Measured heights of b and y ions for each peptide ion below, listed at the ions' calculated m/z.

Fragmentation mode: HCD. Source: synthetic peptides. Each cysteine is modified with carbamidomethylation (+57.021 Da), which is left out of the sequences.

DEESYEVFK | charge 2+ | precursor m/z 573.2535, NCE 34
BEGIN PEAKS
[147.113] 37 [y1]
[245.077] 100 [b2]
[294.181] 81 [y2]
[343.181] 2 [y5^2]
[374.119] 12 [b3]
[386.697] 1 [y6^2]
[393.250] 43 [y3]
[451.219] 3 [y7^2]
[461.151] 2 [b4]
[522.292] 29 [y4]
[685.356] 27 [y5]
[772.388] 66 [y6]
[901.430] 65 [y7]
END PEAKS

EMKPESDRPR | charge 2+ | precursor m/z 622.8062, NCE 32
BEGIN PEAKS
[175.119] 7 [y1]
[261.090] 5 [b2]
[272.172] 34 [y2]
[428.273] 77 [y3]
[428.717] 63 [y7^2]
[492.765] 50 [y8^2]
[535.750] 8 [b9^2]
[558.285] 59 [y9^2]
[615.281] 6 [b5]
[630.332] 16 [y5]
[759.374] 6 [y6]
[817.340] 21 [b7]
[856.427] 100 [y7]
[973.441] 9 [b8]
[984.522] 8 [y8]
[1070.494] 5 [b9]
END PEAKS

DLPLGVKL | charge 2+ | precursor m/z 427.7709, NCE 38
BEGIN PEAKS
[132.102] 15 [y1]
[229.118] 13 [b2]
[260.197] 100 [y2]
[313.715] 25 [y6^2]
[326.171] 2 [b3]
[359.265] 7 [y3]
[416.287] 51 [y4]
[529.371] 41 [y5]
[626.424] 30 [y6]
END PEAKS

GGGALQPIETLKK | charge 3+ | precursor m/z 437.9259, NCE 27
BEGIN PEAKS
[115.050] 26 [b2]
[147.113] 8 [y1]
[172.072] 19 [b3]
[243.109] 19 [b4]
[275.208] 5 [y2]
[309.695] 1 [y5^2]
[356.193] 14 [b5]
[388.292] 3 [y3]
[414.763] 56 [y7^2]
[478.792] 10 [y8^2]
[484.251] 8 [b6]
[489.340] 11 [y4]
[535.334] 19 [y9^2]
[570.853] 10 [y10^2]
[581.304] 3 [b7]
[599.364] 25 [y11^2]
[618.382] 29 [y5]
[731.466] 8 [y6]
[828.519] 100 [y7]
[956.578] 4 [y8]
END PEAKS

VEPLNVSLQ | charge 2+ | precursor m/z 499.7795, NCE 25
BEGIN PEAKS
[147.076] 100 [y1]
[229.118] 29 [b2]
[260.160] 23 [y2]
[347.193] 19 [y3]
[446.261] 4 [y4]
[553.298] 11 [b5]
[652.366] 16 [b6]
[739.398] 7 [b7]
[770.441] 20 [y7]
END PEAKS

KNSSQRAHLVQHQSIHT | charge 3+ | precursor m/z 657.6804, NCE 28
BEGIN PEAKS
[257.124] 64 [y2]
[455.236] 30 [b8^2]
[457.241] 15 [y4]
[511.778] 31 [b9^2]
[561.312] 56 [b10^2]
[625.342] 21 [b11^2]
[693.871] 21 [b12^2]
[722.358] 27 [y6]
[757.900] 27 [b13^2]
[801.416] 22 [b14^2]
[850.417] 21 [y7]
[857.958] 100 [b15^2]
[864.948] 44 [y15^2]
[921.970] 86 [y16^2]
END PEAKS

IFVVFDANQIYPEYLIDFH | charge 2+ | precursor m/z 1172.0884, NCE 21
BEGIN PEAKS
[156.077] 5 [y1]
[261.160] 11 [b2]
[303.145] 7 [y2]
[360.228] 21 [b3]
[418.172] 19 [y3]
[459.297] 13 [b4]
[531.256] 11 [y4]
[606.365] 7 [b5]
[644.340] 10 [y5]
[721.392] 6 [b6]
[792.429] 9 [b7]
[807.404] 8 [y6]
[906.472] 7 [b8]
[936.446] 3 [y7]
[942.944] 4 [y15^2]
[992.478] 4 [y16^2]
[1033.499] 100 [y8]
[1034.531] 60 [b9]
[1042.012] 7 [y17^2]
[1115.546] 1 [y18^2]
[1147.615] 38 [b10]
[1196.562] 84 [y9]
[1309.646] 28 [y10]
[1310.678] 36 [b11]
[1437.705] 9 [y11]
[1551.748] 16 [y12]
[1622.785] 8 [y13]
[1699.837] 2 [b14]
[1737.812] 11 [y14]
[1884.880] 10 [y15]
[1926.005] 2 [b16]
[1983.949] 1 [y16]
END PEAKS

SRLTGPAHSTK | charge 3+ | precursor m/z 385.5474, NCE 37
BEGIN PEAKS
[147.113] 38 [y1]
[236.629] 10 [y4^2]
[244.140] 32 [b2]
[248.160] 9 [y2]
[258.150] 3 [b5^2]
[306.677] 2 [b6^2]
[320.674] 4 [y6^2]
[335.193] 31 [y3]
[357.224] 14 [b3]
[410.725] 4 [b8^2]
[454.241] 12 [b9^2]
[456.251] 2 [y9^2]
[458.272] 5 [b4]
[472.251] 19 [y4]
[515.294] 100 [b5]
[543.289] 16 [y5]
[612.346] 4 [b6]
[640.341] 4 [y6]
[683.383] 37 [b7]
[697.363] 3 [y7]
END PEAKS

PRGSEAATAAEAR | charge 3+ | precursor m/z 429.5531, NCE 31
BEGIN PEAKS
[175.119] 25 [y1]
[246.156] 43 [y2]
[259.140] 7 [y5^2]
[299.651] 23 [b6^2]
[335.169] 9 [b7^2]
[375.199] 34 [y3]
[385.693] 9 [b8^2]
[398.215] 38 [b4]
[446.236] 100 [y4]
[517.273] 76 [y5]
[527.257] 39 [b5]
[598.294] 71 [b6]
[618.321] 52 [y6]
[669.331] 56 [b7]
[689.358] 11 [y7]
END PEAKS

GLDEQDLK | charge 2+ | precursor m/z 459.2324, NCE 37
BEGIN PEAKS
[147.113] 64 [y1]
[171.113] 55 [b2]
[260.197] 100 [y2]
[286.140] 12 [b3]
[375.224] 39 [y3]
[503.282] 18 [y4]
[632.325] 31 [y5]
[747.352] 96 [y6]
END PEAKS

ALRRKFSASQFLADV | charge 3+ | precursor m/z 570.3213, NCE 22
BEGIN PEAKS
[118.086] 15 [y1]
[185.128] 1 [b2]
[233.113] 45 [y2]
[304.150] 11 [y3]
[417.234] 2 [y4]
[509.301] 1 [b9^2]
[573.331] 10 [b10^2]
[646.865] 44 [b11^2]
[703.407] 65 [b12^2]
[738.925] 100 [b13^2]
[796.439] 74 [b14^2]
END PEAKS

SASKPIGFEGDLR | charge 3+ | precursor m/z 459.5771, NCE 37
BEGIN PEAKS
[159.076] 14 [b2]
[175.119] 17 [y1]
[246.108] 1 [b3]
[288.203] 100 [y2]
[374.203] 1 [b4]
[403.230] 4 [y3]
[460.251] 21 [y4]
[471.256] 1 [b5]
[502.264] 2 [y9^2]
[584.340] 1 [b6]
[589.294] 18 [y5]
[641.362] 6 [b7]
[736.362] 4 [y6]
[788.430] 1 [b8]
[793.384] 21 [y7]
[906.468] 5 [y8]
[1003.521] 16 [y9]
END PEAKS